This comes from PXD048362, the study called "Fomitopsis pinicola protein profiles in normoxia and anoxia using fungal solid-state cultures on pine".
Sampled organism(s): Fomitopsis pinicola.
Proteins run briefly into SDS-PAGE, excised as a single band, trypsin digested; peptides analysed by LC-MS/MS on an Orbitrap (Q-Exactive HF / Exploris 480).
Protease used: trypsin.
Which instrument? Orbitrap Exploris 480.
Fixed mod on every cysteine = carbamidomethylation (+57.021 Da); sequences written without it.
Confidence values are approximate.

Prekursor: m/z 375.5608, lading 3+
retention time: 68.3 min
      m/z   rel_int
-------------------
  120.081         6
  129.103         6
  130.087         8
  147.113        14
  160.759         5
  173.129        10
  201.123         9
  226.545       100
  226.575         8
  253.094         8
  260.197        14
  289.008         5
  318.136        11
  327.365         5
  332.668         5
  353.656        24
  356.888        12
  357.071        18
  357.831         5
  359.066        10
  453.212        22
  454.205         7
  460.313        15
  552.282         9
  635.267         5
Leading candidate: SLHDVLSILK (99%)
Mods: none; Precursor mass error: +0.4 ppm; Explained intensity: 31%; Neutral mass: 1123.661 Da; Residues the ladder does not order: S1-L2, H3-D4, S7-I8
What each peak is:
129.10 y1-H2O
130.09 y1-NH3
147.11 y1
173.13 a2
201.12 b2
260.20 y2
453.21 b4
460.31 y4
552.28 b5